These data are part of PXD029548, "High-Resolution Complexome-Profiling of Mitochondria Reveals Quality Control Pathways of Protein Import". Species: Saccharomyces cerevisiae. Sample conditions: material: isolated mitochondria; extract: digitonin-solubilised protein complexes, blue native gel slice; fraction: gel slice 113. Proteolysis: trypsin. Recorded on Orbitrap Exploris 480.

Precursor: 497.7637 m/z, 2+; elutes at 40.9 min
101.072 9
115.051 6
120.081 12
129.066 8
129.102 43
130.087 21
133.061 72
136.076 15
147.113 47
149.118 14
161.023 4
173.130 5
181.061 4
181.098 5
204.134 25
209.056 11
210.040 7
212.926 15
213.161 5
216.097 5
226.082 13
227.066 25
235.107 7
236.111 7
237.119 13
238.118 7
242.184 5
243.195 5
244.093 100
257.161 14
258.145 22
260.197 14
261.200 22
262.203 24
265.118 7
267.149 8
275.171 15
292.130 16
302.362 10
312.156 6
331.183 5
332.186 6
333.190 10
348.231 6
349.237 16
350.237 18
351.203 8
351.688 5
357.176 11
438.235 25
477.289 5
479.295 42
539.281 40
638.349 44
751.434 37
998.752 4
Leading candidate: DQIVTYQK
How sure: 0.99
Calculated mass: 993.5131 Da
Precursor error: -0.3 ppm
Bonds covered: 6 of 7
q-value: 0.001
Species: Saccharomyces cerevisiae
Precursor neutral mass: 993.513 Da
Order not fixed by the main ion series: D1-Q2
Annotation: 101.072 (imm(Q)), 129.102 (y_1-H2O), 130.087 (y_1-NH3), 136.076 (imm(Y)), 147.113 (y_1), 213.161 (IV internal), 216.097 (a_2), 226.082 (b_2-H2O), 227.066 (b_2-NH3), 244.093 (b_2), 257.161 (y_2-H2O), 258.145 (y_2-NH3), 265.118 (TY internal), 275.171 (y_2), 292.130 (YQ internal), 357.176 (b_3), 438.235 (y_3), 539.281 (y_4), 638.349 (y_5), 751.434 (y_6)